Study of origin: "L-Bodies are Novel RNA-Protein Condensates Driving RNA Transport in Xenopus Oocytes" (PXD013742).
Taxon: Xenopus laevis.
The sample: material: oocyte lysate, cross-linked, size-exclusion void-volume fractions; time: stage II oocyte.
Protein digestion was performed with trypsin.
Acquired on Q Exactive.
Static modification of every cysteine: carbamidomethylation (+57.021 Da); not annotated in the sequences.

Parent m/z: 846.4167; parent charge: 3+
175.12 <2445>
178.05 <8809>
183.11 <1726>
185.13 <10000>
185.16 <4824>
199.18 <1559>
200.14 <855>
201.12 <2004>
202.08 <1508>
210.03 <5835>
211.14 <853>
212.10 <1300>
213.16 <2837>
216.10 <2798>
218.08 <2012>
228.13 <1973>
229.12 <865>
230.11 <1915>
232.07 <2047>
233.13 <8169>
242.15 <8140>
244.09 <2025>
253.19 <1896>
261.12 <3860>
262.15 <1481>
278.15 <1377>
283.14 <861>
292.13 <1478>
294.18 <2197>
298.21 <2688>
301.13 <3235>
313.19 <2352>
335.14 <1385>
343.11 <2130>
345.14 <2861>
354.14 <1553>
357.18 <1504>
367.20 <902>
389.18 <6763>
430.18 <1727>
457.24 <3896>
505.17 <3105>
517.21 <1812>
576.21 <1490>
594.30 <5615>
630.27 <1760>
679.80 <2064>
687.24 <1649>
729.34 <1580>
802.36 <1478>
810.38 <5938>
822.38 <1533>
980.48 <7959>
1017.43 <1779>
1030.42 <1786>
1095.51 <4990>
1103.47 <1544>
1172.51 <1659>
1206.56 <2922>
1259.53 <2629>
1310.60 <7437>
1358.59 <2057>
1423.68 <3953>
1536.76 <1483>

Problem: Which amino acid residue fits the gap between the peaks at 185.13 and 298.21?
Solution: Here the gap is 113.08, a match for leucine or isoleucine (L/I) with its residue mass of 113.08.

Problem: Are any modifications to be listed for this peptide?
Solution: No.

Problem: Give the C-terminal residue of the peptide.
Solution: Lysine (K)

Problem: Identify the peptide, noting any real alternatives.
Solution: {"ALLQACTQDLLSQDGLSEHYFK": "99%"}

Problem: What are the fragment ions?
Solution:
y2 294.18
y3 457.24
y4 594.30
y6 810.38
y8 980.48
y9 1095.51
y11 1310.60
y12 1423.68
y13 1536.76
b2 185.13
b3 298.21
y10-NH3 1206.56
int LQA 313.19
int TQD 345.14
int SEH 354.14
int QDL 357.18
int CTQD 505.17
int SEHY 517.21

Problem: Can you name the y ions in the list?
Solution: y2, y3, y4, y6, y8, y9, y11, y12 and y13.

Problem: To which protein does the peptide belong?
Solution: Cytoplasmic polyadenylation element-binding protein 1-B (cpeb1-b, Q52KN7), residues 376 to 397.

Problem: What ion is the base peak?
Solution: m/z 185.13 is b2: the first 2 residues (AL), charge 1+.